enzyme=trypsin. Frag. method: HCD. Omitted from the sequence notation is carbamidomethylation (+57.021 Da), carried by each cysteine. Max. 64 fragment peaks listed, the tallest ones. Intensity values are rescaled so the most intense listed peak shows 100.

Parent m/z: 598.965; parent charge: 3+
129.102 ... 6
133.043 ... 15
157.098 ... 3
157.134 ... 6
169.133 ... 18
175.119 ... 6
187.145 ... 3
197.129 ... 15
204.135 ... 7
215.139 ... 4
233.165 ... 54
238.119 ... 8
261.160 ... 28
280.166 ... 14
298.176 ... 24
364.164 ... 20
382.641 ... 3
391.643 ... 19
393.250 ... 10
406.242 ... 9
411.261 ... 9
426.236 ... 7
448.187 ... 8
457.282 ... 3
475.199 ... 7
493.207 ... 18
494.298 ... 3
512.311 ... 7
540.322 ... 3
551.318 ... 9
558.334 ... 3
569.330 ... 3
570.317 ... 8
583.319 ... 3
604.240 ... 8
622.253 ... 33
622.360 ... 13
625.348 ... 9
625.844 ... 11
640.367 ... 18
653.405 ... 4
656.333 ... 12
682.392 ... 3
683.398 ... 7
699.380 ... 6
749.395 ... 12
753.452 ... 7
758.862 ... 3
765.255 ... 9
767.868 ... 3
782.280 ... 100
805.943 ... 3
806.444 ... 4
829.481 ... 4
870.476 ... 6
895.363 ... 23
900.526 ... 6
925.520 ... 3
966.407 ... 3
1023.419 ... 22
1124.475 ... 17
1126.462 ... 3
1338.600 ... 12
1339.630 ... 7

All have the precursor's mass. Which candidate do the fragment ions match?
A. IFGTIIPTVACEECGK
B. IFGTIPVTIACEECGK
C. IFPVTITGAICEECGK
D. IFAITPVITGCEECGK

Pick C, IFPVTITGAICEECGK.

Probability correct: 99%
Explained peaks: 129.10 (y(1)-H2O), 133.04 (imm. C(cam)), 169.13 (internal PV-CO), 187.15 (internal TI-CO), 197.13 (internal PV), 204.14 (y(2)), 215.14 (internal TI), 233.17 (a(2)), 261.16 (b(2)), 280.17 (internal PVT-H2O), 298.18 (internal PVT), 364.16 (y(3)), 382.64 (y(6)-H2O++), 391.64 (y(6)++), 411.26 (internal PVTI), 448.19 (y(7)++), 457.28 (b(4)), 475.20 (y(4)-H2O), 493.21 (y(4)), 512.31 (internal PVTIT), 540.32 (b(5)-H2O), 558.33 (b(5)), 569.33 (internal PVTITG), 604.24 (y(5)-H2O), 622.25 (y(5)), 653.41 (b(6)-H2O), 758.86 (y(14)-H2O++), 765.26 (y(6)-NH3), 767.87 (y(14)++), 782.28 (y(6)), 829.48 (b(8)), 895.36 (y(7)), 900.53 (b(9)), 966.41 (y(8)), 1023.42 (y(9)), 1124.48 (y(10)), 1338.60 (y(12))